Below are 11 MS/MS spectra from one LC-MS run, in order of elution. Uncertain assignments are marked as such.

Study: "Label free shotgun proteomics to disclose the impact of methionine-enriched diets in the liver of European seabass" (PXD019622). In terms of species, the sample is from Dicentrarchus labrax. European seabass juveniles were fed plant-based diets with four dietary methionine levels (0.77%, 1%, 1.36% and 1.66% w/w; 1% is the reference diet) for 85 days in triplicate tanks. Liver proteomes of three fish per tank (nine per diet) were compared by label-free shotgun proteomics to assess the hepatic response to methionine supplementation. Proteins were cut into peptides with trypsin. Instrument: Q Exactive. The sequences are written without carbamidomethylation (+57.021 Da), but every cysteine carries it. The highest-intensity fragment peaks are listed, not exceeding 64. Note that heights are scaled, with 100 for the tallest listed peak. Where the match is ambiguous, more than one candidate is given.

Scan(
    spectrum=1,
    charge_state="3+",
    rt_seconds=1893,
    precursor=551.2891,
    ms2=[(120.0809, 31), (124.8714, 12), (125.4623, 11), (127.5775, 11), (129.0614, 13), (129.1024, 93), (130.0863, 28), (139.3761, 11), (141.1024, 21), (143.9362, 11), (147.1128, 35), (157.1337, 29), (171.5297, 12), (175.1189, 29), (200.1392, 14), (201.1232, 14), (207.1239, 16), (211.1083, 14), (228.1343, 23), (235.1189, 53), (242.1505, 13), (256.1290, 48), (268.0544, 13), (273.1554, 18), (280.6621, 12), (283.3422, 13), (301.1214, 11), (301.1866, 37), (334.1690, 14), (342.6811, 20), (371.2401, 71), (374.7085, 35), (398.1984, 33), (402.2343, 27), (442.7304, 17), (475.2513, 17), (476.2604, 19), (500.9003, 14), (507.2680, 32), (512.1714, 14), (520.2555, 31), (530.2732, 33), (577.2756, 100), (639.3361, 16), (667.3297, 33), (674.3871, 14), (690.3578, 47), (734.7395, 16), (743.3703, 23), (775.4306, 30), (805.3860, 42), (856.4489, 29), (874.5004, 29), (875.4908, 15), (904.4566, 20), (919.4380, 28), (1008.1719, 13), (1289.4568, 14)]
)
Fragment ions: none made
Leading candidate: no reliable match
Measured neutral mass: 1650.845 Da

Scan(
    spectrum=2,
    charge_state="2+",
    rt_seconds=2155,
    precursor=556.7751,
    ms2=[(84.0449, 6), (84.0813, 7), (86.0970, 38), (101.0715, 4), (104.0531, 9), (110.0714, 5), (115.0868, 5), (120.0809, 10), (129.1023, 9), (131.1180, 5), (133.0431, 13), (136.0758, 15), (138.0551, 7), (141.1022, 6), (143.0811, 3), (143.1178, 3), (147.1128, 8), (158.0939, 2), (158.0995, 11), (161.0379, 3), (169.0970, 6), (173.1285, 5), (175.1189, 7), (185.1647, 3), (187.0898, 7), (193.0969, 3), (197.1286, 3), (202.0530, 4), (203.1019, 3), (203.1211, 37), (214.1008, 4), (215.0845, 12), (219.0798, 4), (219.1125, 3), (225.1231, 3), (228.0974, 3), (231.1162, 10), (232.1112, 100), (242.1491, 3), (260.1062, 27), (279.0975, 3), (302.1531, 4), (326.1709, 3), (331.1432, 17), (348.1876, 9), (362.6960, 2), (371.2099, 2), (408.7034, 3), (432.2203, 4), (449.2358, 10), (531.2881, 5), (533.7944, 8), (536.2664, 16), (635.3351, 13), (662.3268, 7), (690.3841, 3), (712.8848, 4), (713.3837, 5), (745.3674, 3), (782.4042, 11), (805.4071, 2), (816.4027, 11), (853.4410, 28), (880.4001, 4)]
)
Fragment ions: none made
Leading candidate: no reliable match
Measured neutral mass: 1111.536 Da
Seems to contain ions of: MVAM[+15.9949]MVQER (2+, m/z 555.76): y_1 = 175.1189, b_2 = 231.1162, b_3 = 302.1531, y_3 = 432.2203, y_4 = 531.2881, y_5 = 662.3268, y_7 = 880.4001

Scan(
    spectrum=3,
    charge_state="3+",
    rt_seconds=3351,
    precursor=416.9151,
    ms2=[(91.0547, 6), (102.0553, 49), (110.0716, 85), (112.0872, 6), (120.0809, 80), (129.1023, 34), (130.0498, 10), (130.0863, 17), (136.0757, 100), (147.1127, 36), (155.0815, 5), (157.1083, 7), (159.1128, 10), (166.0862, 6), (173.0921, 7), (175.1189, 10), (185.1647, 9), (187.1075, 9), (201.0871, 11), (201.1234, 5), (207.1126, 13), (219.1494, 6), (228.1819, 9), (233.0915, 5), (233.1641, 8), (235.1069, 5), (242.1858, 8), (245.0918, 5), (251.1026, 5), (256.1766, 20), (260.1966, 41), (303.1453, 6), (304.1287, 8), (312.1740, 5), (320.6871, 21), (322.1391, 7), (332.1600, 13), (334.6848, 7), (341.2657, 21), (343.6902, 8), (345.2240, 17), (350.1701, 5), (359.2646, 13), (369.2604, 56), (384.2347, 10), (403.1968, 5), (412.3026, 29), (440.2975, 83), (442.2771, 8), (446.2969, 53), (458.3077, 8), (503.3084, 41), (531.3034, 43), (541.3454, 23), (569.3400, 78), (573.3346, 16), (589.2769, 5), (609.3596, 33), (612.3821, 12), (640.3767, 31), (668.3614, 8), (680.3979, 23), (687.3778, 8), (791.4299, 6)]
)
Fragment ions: none made
Leading candidate: no confident match
Measured neutral mass: 1247.723 Da

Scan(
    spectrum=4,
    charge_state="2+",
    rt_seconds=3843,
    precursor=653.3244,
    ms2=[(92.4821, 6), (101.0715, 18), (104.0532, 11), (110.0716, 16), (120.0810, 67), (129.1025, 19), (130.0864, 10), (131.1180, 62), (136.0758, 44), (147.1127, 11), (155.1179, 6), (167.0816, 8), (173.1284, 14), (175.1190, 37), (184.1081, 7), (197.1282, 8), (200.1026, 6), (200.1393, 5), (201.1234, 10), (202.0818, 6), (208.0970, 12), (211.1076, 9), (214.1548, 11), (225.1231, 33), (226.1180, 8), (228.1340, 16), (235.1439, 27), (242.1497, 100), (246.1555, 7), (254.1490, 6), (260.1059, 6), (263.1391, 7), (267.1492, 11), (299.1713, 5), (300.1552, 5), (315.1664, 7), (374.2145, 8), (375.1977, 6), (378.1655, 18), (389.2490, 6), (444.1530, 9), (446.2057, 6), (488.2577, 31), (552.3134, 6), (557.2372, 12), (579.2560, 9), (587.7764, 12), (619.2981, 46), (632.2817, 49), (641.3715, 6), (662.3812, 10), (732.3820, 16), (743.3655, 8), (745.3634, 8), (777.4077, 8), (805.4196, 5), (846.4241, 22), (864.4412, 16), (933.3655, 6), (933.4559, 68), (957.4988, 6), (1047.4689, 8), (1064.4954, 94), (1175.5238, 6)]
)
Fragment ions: none made
Leading candidate: none found
Measured neutral mass: 1304.634 Da

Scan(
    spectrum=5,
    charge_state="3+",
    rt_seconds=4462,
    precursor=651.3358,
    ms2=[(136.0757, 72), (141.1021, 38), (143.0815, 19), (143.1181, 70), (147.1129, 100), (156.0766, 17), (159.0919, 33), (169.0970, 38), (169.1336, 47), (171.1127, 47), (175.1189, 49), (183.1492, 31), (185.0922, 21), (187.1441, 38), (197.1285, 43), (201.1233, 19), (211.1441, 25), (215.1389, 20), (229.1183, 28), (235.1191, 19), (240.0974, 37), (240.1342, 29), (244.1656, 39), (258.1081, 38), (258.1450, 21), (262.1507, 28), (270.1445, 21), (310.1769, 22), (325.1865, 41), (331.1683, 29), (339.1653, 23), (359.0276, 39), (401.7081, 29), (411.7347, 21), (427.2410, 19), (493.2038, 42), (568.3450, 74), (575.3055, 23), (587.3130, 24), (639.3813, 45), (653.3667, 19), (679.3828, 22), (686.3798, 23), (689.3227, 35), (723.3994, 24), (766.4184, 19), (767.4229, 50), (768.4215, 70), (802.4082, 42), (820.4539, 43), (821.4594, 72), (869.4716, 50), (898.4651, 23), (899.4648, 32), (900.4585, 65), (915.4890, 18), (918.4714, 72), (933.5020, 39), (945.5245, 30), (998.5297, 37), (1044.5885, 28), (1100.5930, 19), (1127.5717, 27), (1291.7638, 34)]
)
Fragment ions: none made
Leading candidate: no peptide assigned
Measured neutral mass: 1950.986 Da

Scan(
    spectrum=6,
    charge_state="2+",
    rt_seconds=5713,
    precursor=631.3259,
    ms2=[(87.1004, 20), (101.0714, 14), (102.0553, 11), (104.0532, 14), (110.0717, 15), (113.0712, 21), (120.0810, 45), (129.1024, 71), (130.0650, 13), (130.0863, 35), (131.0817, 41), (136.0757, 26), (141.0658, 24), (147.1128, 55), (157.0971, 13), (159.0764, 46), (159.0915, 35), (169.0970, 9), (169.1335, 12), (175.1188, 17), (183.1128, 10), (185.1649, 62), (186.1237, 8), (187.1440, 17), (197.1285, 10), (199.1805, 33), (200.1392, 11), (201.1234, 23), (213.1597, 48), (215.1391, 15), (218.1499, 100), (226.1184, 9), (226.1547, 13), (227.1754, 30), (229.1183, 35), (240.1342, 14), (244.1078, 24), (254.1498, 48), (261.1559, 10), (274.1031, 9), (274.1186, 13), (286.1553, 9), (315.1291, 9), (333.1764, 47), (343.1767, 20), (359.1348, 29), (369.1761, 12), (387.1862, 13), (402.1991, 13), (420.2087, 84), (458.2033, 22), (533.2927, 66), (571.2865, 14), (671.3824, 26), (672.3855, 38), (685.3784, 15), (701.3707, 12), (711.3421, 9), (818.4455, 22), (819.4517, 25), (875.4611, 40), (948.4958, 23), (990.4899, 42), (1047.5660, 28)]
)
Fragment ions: none made
Leading candidate: none found
Measured neutral mass: 1260.637 Da

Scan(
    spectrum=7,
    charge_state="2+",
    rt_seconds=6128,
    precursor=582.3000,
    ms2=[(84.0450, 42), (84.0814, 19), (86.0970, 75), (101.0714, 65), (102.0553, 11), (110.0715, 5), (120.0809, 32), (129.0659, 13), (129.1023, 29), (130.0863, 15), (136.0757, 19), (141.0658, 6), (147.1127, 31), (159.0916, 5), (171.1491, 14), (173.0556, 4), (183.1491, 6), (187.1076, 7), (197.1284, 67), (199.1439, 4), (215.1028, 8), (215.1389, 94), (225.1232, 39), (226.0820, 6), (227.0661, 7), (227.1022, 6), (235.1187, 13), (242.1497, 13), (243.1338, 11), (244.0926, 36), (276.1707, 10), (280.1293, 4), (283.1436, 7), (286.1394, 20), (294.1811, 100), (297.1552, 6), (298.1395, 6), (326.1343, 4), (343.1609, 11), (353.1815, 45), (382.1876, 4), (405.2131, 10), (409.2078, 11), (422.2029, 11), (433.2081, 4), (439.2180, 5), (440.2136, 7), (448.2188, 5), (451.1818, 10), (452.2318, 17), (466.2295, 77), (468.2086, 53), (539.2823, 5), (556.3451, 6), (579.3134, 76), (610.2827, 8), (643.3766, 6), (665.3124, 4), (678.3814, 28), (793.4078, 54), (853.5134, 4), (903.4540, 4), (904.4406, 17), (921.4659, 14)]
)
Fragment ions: y_1 = 147.1127, y_2 = 294.1811, y_6 = 793.4078, b_2 = 242.1497, y_1-H2O = 129.1023, y_1-NH3 = 130.0863, y_2-H2O = 276.1707, y_7-H2O = 904.4406, b_2-NH3 = 225.1232, b_3-H2O = 353.1815, b_5-H2O = 610.2827, a_1 = 101.0714, imm(E-H2O) = 84.0450, imm(K-NH3) = 84.0814, imm(L/I) = 86.0970, imm(E) = 102.0553, imm(F) = 120.0809
Leading candidate: QLEQEELFK (45%) / QELQEELFK (15%)
These differ by one swap of neighbours.
Measured neutral mass: 1162.585 Da

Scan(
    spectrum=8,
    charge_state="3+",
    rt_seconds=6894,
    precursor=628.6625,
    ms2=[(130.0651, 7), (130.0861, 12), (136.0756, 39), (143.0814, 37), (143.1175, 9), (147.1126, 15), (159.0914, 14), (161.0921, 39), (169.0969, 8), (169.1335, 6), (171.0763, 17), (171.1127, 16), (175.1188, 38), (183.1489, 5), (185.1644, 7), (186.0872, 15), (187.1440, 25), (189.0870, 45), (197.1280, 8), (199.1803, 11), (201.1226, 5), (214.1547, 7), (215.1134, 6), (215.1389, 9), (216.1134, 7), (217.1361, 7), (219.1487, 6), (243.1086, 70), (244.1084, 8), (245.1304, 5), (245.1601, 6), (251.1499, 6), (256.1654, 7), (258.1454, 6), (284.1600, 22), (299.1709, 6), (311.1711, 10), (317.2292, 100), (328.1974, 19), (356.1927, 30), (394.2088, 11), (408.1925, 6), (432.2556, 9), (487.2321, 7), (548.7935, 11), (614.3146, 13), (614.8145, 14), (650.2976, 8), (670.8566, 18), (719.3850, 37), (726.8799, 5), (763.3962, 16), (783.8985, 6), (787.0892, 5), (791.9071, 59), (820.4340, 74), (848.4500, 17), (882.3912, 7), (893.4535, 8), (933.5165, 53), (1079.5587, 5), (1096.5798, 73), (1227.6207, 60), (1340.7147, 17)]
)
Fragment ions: none made
Leading candidate: not identified
Measured neutral mass: 1882.966 Da

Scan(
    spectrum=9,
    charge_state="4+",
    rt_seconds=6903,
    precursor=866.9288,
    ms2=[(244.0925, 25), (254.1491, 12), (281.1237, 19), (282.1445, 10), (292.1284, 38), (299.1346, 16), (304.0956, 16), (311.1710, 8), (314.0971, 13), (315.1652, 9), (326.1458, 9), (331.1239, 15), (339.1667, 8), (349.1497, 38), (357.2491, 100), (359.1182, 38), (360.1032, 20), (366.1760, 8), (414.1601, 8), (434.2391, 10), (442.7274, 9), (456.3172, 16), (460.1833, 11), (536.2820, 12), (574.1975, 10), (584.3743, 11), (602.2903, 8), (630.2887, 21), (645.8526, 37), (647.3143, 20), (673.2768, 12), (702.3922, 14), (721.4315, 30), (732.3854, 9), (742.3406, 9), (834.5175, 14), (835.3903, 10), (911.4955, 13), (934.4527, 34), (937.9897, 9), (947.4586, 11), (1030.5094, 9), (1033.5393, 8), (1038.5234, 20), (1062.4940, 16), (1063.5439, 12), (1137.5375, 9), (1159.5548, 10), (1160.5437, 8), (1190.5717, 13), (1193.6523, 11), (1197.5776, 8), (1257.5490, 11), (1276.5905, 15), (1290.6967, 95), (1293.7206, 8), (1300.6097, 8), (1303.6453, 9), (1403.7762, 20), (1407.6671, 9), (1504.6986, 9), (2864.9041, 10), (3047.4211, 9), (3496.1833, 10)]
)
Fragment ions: none made
Leading candidate: unidentified
Measured neutral mass: 3463.686 Da

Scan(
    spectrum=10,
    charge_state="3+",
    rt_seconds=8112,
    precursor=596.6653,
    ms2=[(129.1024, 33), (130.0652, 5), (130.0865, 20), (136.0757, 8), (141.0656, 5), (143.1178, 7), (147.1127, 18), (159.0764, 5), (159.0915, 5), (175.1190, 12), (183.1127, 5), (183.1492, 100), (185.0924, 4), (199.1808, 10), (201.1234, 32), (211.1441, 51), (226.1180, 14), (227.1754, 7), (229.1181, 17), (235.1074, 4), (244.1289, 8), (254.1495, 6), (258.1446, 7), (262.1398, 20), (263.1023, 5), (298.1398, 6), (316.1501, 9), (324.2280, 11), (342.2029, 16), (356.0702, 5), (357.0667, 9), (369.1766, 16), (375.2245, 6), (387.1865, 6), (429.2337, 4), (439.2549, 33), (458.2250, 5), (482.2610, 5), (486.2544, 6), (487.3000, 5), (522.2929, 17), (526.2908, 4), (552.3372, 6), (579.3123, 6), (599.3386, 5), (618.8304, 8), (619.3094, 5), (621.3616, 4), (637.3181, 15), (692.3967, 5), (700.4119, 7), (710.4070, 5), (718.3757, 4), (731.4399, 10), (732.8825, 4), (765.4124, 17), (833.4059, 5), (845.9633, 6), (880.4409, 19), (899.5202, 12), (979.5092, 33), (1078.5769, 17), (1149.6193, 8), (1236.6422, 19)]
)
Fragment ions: none made
Leading candidate: unassigned
Measured neutral mass: 1786.974 Da

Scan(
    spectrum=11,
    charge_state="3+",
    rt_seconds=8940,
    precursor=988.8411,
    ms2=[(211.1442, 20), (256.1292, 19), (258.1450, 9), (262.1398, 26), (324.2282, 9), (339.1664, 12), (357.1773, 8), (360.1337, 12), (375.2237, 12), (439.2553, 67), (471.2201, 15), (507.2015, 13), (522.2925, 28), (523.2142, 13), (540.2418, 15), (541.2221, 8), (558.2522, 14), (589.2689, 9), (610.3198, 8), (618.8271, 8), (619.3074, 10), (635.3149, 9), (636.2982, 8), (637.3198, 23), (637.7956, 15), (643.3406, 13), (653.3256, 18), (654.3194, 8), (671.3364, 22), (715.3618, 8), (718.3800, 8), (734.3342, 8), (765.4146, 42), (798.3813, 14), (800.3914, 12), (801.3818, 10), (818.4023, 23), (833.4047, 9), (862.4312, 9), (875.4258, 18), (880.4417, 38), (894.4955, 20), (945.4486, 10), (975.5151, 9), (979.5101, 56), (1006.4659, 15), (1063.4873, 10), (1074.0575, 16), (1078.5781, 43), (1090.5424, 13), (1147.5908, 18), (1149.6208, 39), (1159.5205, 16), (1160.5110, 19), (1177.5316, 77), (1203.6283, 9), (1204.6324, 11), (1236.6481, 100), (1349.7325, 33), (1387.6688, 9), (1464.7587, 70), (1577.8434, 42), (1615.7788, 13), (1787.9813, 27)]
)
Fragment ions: none made
Leading candidate: unidentified
Measured neutral mass: 2963.501 Da